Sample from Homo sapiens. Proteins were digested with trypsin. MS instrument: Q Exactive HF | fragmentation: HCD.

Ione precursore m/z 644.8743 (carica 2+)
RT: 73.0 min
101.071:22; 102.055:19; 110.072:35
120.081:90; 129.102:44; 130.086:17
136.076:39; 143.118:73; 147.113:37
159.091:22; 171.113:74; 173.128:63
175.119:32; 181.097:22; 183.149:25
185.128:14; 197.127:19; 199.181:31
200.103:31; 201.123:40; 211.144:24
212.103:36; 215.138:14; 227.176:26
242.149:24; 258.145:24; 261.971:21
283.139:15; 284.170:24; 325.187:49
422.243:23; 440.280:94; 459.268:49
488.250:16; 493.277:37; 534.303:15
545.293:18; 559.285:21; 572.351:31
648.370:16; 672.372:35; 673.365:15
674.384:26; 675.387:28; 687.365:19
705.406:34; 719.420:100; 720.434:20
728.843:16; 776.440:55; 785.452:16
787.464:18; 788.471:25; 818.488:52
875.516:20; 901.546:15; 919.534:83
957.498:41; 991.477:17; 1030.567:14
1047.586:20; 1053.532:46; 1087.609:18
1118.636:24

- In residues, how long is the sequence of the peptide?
  A total of 12 residues.

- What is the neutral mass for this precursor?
  1287.734 Da = 2 × (m/z − 1.00728).

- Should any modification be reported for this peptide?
  The answer is no.

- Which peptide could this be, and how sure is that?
  GIAQTVFLGLNR (99%)

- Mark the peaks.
  - y1, 175.119
- y4, 459.268
- y5, 572.351
- y6, 719.420
- y7, 818.488
- y8, 919.534
- y9, 1047.586
- y10, 1118.636
- b2, 171.113
- b3, 242.149
- y9-NH3, 1030.567
- a2, 143.118
- immonium Q, 101.071
- immonium F, 120.081